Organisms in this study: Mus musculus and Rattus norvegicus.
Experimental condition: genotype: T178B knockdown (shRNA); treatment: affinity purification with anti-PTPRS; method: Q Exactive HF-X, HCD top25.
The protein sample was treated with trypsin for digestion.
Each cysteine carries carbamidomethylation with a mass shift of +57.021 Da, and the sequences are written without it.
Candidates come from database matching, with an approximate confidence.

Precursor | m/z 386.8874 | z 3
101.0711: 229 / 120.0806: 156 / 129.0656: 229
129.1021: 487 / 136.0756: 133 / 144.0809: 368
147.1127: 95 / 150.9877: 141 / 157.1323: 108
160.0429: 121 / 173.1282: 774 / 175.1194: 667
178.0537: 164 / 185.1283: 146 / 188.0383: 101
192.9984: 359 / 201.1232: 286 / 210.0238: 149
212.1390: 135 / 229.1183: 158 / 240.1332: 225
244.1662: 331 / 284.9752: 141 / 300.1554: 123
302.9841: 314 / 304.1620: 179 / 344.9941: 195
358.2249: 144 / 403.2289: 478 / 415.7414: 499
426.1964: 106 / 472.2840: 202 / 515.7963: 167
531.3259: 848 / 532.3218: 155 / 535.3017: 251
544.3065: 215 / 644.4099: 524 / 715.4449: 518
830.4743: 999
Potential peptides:
1. QLSDAISIVGR [probable]
2. GEKEALDLRK [outside chance]
The evidence is split between these peptides.
Modifications: none
Formula: C49H87N15O17
Calculated mass: 1157.6404 Da
Explained intensity: 53%
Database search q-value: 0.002
Order not fixed by the main ion series: L2-S3, S7-G10
Ion assignments for the first candidate:
101.0711: 229 a1 / 120.0806: 156 n/a / 129.0656: 229 n/a
129.1021: 487 n/a / 136.0756: 133 n/a / 144.0809: 368 n/a
147.1127: 95 n/a / 150.9877: 141 n/a / 157.1323: 108 int(AI-CO)
160.0429: 121 n/a / 173.1282: 774 int(LS-CO) / 175.1194: 667 y1
178.0537: 164 n/a / 185.1283: 146 int(AI) / 188.0383: 101 n/a
192.9984: 359 n/a / 201.1232: 286 int(LS) / 210.0238: 149 n/a
212.1390: 135 n/a / 229.1183: 158 n/a / 240.1332: 225 n/a
244.1662: 331 n/a / 284.9752: 141 n/a / 300.1554: 123 int(DAI)
302.9841: 314 n/a / 304.1620: 179 n/a / 344.9941: 195 n/a
358.2249: 144 y7^2 / 403.2289: 478 n/a / 415.7414: 499 y8^2
426.1964: 106 b4-H2O / 472.2840: 202 n/a / 515.7963: 167 y10^2
531.3259: 848 y5 / 532.3218: 155 n/a / 535.3017: 251 n/a
544.3065: 215 n/a / 644.4099: 524 y6 / 715.4449: 518 y7
830.4743: 999 y8